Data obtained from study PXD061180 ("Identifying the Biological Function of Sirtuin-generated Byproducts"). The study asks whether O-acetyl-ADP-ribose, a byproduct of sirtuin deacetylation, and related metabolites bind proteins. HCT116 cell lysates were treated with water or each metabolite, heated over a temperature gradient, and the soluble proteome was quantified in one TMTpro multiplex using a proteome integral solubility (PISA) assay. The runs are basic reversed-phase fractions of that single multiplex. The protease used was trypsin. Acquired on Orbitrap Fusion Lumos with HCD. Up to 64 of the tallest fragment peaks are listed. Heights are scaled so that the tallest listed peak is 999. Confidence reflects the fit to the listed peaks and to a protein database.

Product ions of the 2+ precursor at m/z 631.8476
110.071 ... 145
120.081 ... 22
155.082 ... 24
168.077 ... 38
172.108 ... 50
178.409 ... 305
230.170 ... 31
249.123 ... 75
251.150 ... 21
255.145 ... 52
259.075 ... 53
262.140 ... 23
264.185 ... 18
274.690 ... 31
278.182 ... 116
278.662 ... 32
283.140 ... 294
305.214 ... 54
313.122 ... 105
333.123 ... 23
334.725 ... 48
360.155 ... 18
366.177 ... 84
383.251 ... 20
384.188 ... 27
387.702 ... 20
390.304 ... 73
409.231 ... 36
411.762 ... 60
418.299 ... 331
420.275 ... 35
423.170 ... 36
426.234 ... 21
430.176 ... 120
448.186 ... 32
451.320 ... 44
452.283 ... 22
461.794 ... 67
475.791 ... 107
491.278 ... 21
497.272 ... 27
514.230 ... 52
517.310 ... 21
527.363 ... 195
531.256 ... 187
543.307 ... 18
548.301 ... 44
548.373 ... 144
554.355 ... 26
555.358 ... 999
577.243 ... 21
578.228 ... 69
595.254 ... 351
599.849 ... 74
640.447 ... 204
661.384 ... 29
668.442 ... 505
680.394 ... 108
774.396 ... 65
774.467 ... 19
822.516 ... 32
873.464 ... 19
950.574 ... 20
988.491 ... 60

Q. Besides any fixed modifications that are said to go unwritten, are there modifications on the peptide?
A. Yes, a TMTpro tag on the N-terminus and oxidation on M7.

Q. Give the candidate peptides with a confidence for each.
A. (+304.21)-LHIPGQM(+15.99)F (firm)

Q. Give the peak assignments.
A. imm(H) at 110.071; imm(F) at 120.081; internal-PG at 155.082; y2-CH4SO at 249.123; internal-HI at 251.150; internal-PGQ at 283.140; tag ion at 305.214; y2 at 313.122; internal-GQM(+15.99) at 333.123; b4^2+ at 383.251; a1 at 390.304; b5^2+ at 411.762; b1 at 418.299; y3-H2O at 423.170; internal-PGQM(+15.99) at 430.176; b6^2+ at 475.791; a2 at 527.363; y5-CH4SO at 531.256; b2 at 555.358; y5-NH3 at 578.228; y5 at 595.254; p-CH4SO^2+ at 599.849; a3 at 640.447; b3 at 668.442; b5 at 822.516; b6 at 950.574

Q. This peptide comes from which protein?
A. TBC1 domain family member 9B (TBC1D9B, Q66K14), residues 317 to 324.